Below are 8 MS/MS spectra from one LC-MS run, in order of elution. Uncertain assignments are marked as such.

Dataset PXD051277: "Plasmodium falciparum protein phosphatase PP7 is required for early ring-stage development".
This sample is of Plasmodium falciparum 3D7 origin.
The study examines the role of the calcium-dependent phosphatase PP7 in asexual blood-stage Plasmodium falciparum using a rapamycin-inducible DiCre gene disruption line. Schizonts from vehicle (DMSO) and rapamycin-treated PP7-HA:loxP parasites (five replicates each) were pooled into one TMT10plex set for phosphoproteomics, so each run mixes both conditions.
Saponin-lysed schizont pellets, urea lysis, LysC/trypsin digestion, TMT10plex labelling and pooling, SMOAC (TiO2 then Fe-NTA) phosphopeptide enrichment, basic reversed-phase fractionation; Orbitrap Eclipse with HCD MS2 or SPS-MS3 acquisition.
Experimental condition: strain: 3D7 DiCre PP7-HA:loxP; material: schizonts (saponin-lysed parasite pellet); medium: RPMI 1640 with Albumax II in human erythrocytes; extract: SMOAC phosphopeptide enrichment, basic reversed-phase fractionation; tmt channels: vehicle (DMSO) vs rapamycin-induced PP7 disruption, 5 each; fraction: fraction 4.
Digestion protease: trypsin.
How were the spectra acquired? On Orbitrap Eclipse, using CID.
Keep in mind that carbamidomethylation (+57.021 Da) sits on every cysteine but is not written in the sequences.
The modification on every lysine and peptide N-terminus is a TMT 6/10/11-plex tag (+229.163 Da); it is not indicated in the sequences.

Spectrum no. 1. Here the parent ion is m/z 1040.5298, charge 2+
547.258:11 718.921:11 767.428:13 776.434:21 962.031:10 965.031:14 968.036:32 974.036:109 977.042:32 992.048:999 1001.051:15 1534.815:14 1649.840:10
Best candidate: SDDRES[Phospho]KSSSSK [15%]; else SDDRESKS[Phospho]SSSK [10%]; else SDDRESKSSS[Phospho]SK [10%]; else SDDRESKSS[Phospho]SSK [10%]
Positional isomers that this scan does not fully resolve.
Matched peaks (top candidate):
547.258  b3

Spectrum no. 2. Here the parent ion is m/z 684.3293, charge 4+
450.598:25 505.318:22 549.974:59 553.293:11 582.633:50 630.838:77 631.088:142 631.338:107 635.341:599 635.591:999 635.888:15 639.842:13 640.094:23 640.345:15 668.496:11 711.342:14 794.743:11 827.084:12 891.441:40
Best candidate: NS[Phospho]IYSDTQSS[Phospho]KREDEK [15%]; else NS[Phospho]IYSDTQS[Phospho]SKREDEK [15%]; else NSIYS[Phospho]DTQSS[Phospho]KREDEK [10%]; else NSIYS[Phospho]DTQS[Phospho]SKREDEK [5%]
Positional isomers that this scan does not fully resolve.
Matched peaks (top candidate):
505.318  y2
582.633  y10(3+)
891.441  b6-98

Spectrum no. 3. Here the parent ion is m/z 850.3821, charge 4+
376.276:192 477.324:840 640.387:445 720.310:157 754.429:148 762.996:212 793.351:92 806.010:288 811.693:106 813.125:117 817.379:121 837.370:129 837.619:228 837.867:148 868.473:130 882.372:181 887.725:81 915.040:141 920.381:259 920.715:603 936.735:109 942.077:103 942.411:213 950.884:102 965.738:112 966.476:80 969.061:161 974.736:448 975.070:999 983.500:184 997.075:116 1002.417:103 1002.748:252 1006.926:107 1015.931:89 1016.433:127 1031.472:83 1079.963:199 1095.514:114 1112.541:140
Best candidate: S[Phospho]THSHQSDHQNDFSLQQEDNNYTK [30%]; else STHS[Phospho]HQSDHQNDFSLQQEDNNYTK [30%]; else STHSHQS[Phospho]DHQNDFSLQQEDNNYTK [15%]; else ST[Phospho]HSHQSDHQNDFSLQQEDNNYTK [10%]
Positional isomers that this scan does not fully resolve.
Matched peaks (top candidate):
376.276  y1
477.324  y2
640.387  y3
720.310  b16(3+)
754.429  y4
762.996  b17(3+)
793.351  b12-98(2+)
806.010  b18(3+)
868.473  y5
882.372  b20(3+)
920.381  b21(3+)
920.715  b21(3+)+i
950.884  b14-17(2+)
966.476  y6-17
974.736  b22(3+)
975.070  b22(3+)+i
983.500  y6
1006.926  b15-18(2+)
1015.931  b15(2+)
1016.433  b15(2+)+i
1079.963  b16(2+)
1095.514  y7-17
1112.541  y7

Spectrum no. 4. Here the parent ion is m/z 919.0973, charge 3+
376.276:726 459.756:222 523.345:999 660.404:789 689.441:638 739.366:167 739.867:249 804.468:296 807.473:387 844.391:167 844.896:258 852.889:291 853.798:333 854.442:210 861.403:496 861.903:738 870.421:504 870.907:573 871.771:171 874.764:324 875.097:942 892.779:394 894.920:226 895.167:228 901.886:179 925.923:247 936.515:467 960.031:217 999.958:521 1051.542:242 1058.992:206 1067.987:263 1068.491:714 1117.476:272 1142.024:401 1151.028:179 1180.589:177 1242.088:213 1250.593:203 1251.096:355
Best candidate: SRS[Phospho]SNNIYTNEEDEFHFK [40%]; else SRSS[Phospho]NNIYTNEEDEFHFK [35%]; else S[Phospho]RSSNNIYTNEEDEFHFK [15%]
Positional isomers that this scan does not fully resolve.
Matched peaks (top candidate):
376.276  y1
459.756  y5-18(2+)
523.345  y2
660.404  y3
739.366  b11-98(2+)
739.867  b11-98(2+)+i
807.473  y4
844.391  y11(2+)
844.896  y11(2+)+i
861.403  b13-98(2+)
861.903  b13-98(2+)+i
925.923  b14-98(2+)
936.515  y5
1051.542  y6
1067.987  b16-98(2+)
1180.589  y7

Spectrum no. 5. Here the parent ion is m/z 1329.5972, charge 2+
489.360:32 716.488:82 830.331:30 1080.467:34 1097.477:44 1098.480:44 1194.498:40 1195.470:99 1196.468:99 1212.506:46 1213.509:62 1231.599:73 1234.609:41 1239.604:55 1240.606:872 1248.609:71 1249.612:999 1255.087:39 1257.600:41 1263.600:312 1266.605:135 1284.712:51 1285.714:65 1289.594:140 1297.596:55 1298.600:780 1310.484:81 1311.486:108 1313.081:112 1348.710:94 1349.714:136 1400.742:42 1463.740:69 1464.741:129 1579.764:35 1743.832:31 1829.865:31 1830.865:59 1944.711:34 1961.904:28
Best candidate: S[Phospho]STNMSYDDNQNM[Oxidation]EGGLLK [40%]; else SS[Phospho]TNMSYDDNQNM[Oxidation]EGGLLK [30%]; else SST[Phospho]NMSYDDNQNM[Oxidation]EGGLLK [15%]; else SSTNMS[Phospho]YDDNQNM[Oxidation]EGGLLK [5%]
Positional isomers that this scan does not fully resolve.
Matched peaks (top candidate):
489.360  y2
716.488  y5
830.331  b5
1097.477  b8-98
1098.480  b8-98+i
1212.506  b9-98
1213.509  b9-98+i
1284.712  y10-64
1285.714  y10-64+i
1297.596  precursor-64(2+)
1310.484  b9
1311.486  b9+i
1348.710  y10
1349.714  y10+i
1463.740  y11

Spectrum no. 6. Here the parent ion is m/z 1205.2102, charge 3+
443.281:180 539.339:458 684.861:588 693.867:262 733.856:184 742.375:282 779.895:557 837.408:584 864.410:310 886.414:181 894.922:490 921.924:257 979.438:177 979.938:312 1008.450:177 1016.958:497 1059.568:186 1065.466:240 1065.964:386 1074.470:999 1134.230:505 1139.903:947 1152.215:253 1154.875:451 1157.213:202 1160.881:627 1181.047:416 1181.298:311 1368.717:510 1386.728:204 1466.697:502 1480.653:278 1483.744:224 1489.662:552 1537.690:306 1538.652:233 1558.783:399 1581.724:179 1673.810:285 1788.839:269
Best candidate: NVPLYNERNNDDDEDDGISS[Phospho]TMRDYK [40%]; else NVPLYNERNNDDDEDDGIS[Phospho]STMRDYK [25%]; else NVPLYNERNNDDDEDDGISST[Phospho]MRDYK [20%]
Positional isomers that this scan does not fully resolve.
Matched peaks (top candidate):
443.281  b2
539.339  y2
684.861  y10-98(2+)
733.856  y10(2+)
742.375  y11-98(2+)
779.895  b11(2+)
837.408  b12(2+)
864.410  y13-98(2+)
886.414  b13-17(2+)
894.922  b13(2+)
921.924  y14-98(2+)
979.438  y15-98(2+)
979.938  y15-98(2+)+i
1008.450  b15-17(2+)
1016.958  b15(2+)
1059.568  b7
1065.466  b16-18(2+)
1065.964  b16-17(2+)
1074.470  b16(2+)
1368.717  y10-98
1466.697  y10
1483.744  y11-98
1558.783  b11
1581.724  y11
1673.810  b12
1788.839  b13

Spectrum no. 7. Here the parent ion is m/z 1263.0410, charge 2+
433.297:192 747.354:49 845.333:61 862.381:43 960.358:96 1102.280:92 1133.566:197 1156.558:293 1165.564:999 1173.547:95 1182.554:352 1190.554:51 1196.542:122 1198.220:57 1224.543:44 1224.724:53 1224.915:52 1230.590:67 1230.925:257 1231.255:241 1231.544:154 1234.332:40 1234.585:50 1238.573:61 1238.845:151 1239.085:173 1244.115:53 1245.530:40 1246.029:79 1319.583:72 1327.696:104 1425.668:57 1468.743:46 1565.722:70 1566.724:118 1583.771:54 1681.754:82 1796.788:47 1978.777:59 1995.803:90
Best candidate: S[Phospho]M[Oxidation]SVDDFVNNNS[Phospho]YVDGK [40%]; else SM[Oxidation]S[Phospho]VDDFVNNNS[Phospho]YVDGK [35%]; else S[Phospho]M[Oxidation]SVDDFVNNNSY[Phospho]VDGK [10%]; else SM[Oxidation]S[Phospho]VDDFVNNNSY[Phospho]VDGK [10%]
Positional isomers that this scan does not fully resolve.
Matched peaks (top candidate):
433.297  y2
747.354  b5-98
845.333  b5
862.381  b6-98
960.358  b6
1319.583  y9
1565.722  y11
1566.724  y11+i

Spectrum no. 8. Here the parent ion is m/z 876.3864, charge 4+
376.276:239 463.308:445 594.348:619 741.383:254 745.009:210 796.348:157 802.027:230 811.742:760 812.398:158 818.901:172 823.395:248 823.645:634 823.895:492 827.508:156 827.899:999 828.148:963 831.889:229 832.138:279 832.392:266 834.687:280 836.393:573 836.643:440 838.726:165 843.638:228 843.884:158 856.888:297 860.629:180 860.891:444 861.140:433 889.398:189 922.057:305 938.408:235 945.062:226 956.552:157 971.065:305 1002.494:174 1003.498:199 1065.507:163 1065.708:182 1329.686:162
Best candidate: LEEIIEENES[Phospho]HTERT[Phospho]EGDNFM[Oxidation]MSK [45%]; else LEEIIEENES[Phospho]HT[Phospho]ERTEGDNFM[Oxidation]MSK [30%]; else LEEIIEENESHT[Phospho]ERT[Phospho]EGDNFM[Oxidation]MSK [15%]
Positional isomers that this scan does not fully resolve.
Matched peaks (top candidate):
376.276  y1
463.308  y2
594.348  y3
741.383  y4
827.508  b5
836.393  y12-98(2+)
956.552  b6
1002.494  y6
1003.498  y6+i